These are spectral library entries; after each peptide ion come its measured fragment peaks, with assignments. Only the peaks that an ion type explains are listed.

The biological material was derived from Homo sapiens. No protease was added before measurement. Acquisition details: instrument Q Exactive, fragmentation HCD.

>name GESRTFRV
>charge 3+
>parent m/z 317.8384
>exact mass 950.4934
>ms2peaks
72.08 / 25.2 (V immonium),
74.06 / 2.7 (T immonium),
84.05 / 9.8 (E-H2O immonium),
100.08 / 3.1 (y1-H2O),
102.06 / 15.8 (E immonium),
112.09 / 2.2 (R-NH3 immonium),
118.09 / 100.0 (y1),
120.08 / 14.7 (F immonium),
159.08 / 33.6 (a2),
187.07 / 10.8 (b2),
274.19 / 4.5 (y2),
339.71 / 2.8 (y5^2),
374.22 / 1.6 (y6-H2O^2),
374.71 / 2.4 (y6-NH3^2),
383.22 / 87.2 (y6^2),
421.25 / 5.5 (y3),
438.74 / 17.7 (y7-H2O^2),
447.74 / 13.1 (y7^2),
522.31 / 6.3 (y4)
END
Match confidence: firm, 99%

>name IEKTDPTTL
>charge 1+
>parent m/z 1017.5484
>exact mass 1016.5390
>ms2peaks
84.08 / 16.3 (K-NH3 immonium),
86.10 / 7.7 (L/I immonium),
199.11 / 5.2 (internal PT),
215.14 / 6.9 (a2),
233.15 / 4.0 (y2),
240.13 / 10.6 (internal EK-H2O),
243.13 / 8.2 (b2),
258.15 / 6.6 (internal EK),
314.14 / 1.8 (internal TDP),
345.18 / 16.1 (internal KTD),
371.23 / 16.8 (b3),
413.24 / 4.2 (y4-H2O),
415.18 / 10.1 (internal TDPT),
431.25 / 49.7 (y4),
454.27 / 2.6 (b4-H2O),
472.28 / 14.3 (b4),
474.22 / 5.7 (internal EKTD),
546.28 / 16.1 (y5),
569.29 / 9.6 (b5-H2O),
587.30 / 100.0 (b5),
647.32 / 8.2 (y6),
656.36 / 9.9 (a6),
684.35 / 3.7 (b6),
758.38 / 2.3 (y7-NH3),
767.40 / 4.7 (b7-H2O),
775.41 / 35.2 (y7),
785.41 / 12.2 (b7),
868.43 / 9.4 (b8-H2O),
886.45 / 33.9 (b8),
904.46 / 13.7 (y8),
1000.51 / 15.2 (precursor-NH3)
END
Match confidence: firm, 99%

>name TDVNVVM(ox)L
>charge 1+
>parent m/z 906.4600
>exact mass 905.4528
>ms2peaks
72.08 / 41.3 (V immonium),
86.10 / 45.3 (L/I immonium),
132.10 / 11.7 (y1),
189.09 / 4.9 (a2),
215.14 / 7.3 (y2-CH4SO),
217.08 / 19.2 (b2),
279.14 / 40.2 (y2),
313.19 / 28.7 (internal VNV),
316.15 / 15.9 (b3),
329.15 / 7.2 (internal DVN),
346.18 / 6.9 (internal VVM(ox)),
378.21 / 54.8 (y3),
412.18 / 5.5 (b4-H2O),
413.16 / 7.8 (b4-NH3),
428.22 / 7.5 (internal DVNV),
430.19 / 58.9 (b4),
477.28 / 6.3 (y4),
501.27 / 26.4 (a5),
511.25 / 12.4 (b5-H2O),
512.24 / 31.4 (b5-NH3),
529.26 / 100.0 (b5),
591.32 / 6.1 (y5),
600.34 / 10.7 (a6),
610.32 / 9.2 (b6-H2O),
611.31 / 13.4 (b6-NH3),
628.33 / 35.7 (b6),
757.35 / 10.8 (b7-H2O),
775.37 / 10.1 (b7),
842.47 / 10.5 (precursor-CH4SO)
END
Match confidence: firm, 99%

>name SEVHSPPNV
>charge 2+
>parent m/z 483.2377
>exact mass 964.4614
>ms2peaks
70.07 / 32.4 (P immonium),
72.08 / 100.0 (V immonium),
84.05 / 4.1 (E-H2O immonium),
102.06 / 6.3 (E immonium),
110.07 / 7.2 (H immonium),
118.09 / 24.4 (y1),
185.09 / 2.6 (internal SP),
189.09 / 19.9 (a2),
201.12 / 5.4 (internal EV-CO),
212.10 / 5.9 (internal PN),
215.10 / 3.5 (y2-NH3),
217.08 / 22.2 (b2),
229.12 / 3.6 (internal EV),
232.13 / 5.3 (y2),
309.16 / 8.0 (internal PPN),
310.14 / 8.0 (b6-H2O^2),
312.15 / 2.3 (y3-NH3),
319.15 / 4.5 (b6^2),
324.16 / 3.0 (internal VHS),
329.18 / 6.0 (y3),
358.67 / 6.8 (b7-H2O^2),
367.68 / 6.6 (b7^2),
409.21 / 2.8 (y4-NH3),
416.19 / 3.7 (b8-NH3^2),
424.70 / 4.0 (b8^2),
426.24 / 5.6 (y4),
453.21 / 7.3 (b4),
522.23 / 3.8 (b5-H2O),
540.24 / 24.7 (b5),
619.28 / 7.6 (b6-H2O),
633.30 / 4.0 (y6-NH3),
637.29 / 10.0 (b6),
831.37 / 3.6 (b8-NH3),
848.39 / 17.1 (b8)
END
Match confidence: firm, 99%

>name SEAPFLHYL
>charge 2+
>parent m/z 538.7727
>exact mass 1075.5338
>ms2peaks
84.05 / 1.2 (E-H2O immonium),
86.10 / 29.5 (L/I immonium),
102.06 / 2.7 (E immonium),
110.07 / 8.0 (H immonium),
120.08 / 31.6 (F immonium),
132.10 / 9.8 (y1),
136.08 / 8.9 (Y immonium),
141.10 / 3.8 (internal AP-CO),
169.10 / 3.2 (internal AP),
173.09 / 1.1 (internal EA-CO),
189.09 / 50.6 (a2),
199.07 / 1.6 (b2-H2O),
201.09 / 1.9 (internal EA),
217.08 / 100.0 (b2),
217.13 / 3.0 (internal PF-CO),
223.16 / 1.8 (internal LH-CO),
245.13 / 3.5 (internal PF),
251.15 / 5.6 (internal LH),
270.11 / 2.4 (b3-H2O),
273.14 / 1.9 (internal HY-CO),
288.12 / 15.6 (b3),
295.17 / 4.6 (y2),
301.13 / 6.8 (internal HY),
346.69 / 1.2 (y5^2),
358.21 / 2.9 (internal PFL),
395.22 / 37.8 (y6^2),
398.22 / 4.4 (internal FLH),
414.21 / 3.1 (y3-H2O),
430.74 / 5.6 (y7^2),
432.22 / 20.7 (y3),
495.27 / 16.4 (internal PFLH),
545.31 / 7.5 (y4),
561.28 / 2.6 (internal FLHY),
658.33 / 13.5 (internal PFLHY),
692.37 / 9.8 (y5),
789.43 / 32.3 (y6),
860.47 / 18.1 (y7)
END
Match confidence: firm, 99%